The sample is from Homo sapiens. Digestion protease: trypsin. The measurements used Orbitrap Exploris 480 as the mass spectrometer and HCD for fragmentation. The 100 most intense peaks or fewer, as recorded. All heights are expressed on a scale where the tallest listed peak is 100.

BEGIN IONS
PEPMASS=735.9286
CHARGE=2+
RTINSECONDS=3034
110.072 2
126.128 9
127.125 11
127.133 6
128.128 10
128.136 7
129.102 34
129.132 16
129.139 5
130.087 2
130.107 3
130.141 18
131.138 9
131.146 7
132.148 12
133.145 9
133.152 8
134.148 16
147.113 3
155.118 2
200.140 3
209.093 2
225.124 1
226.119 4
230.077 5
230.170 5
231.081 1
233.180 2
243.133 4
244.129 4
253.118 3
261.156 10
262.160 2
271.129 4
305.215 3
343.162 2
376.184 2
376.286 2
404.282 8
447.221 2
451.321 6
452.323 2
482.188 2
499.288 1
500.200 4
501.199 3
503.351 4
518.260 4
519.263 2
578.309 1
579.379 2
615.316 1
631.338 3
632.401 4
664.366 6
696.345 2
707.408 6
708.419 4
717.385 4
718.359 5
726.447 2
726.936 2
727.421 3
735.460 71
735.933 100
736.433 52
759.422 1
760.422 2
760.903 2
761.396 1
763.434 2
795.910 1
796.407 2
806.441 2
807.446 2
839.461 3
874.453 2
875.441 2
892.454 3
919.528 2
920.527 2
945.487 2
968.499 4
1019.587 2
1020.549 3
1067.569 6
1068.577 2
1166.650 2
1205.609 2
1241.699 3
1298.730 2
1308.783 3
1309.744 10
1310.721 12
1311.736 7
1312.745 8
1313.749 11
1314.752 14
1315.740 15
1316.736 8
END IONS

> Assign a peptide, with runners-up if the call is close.
1. [+304.2071]-VVEMEQK[+304.2071], probability 0.99

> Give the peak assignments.
y1 451.32, y2 579.38, y4 839.46, y5 968.50, y6 1067.57, b1 404.28, b2 503.35, b3 632.40, b4 763.43, b6 1020.55, a1 376.29, parent-NH3^2 727.42, parent^2 735.93, whole tag 305.22, reporter 126.13, reporter 127.13, reporter 127.13, reporter 128.13, reporter 128.14, reporter 129.13, reporter 129.14, reporter 130.14, reporter 131.14, reporter 131.15, reporter 132.15, reporter 133.15, reporter 133.15, reporter 134.15, y1 M+1 452.32, parent^2 M+1 736.43, y6 M+1 1068.58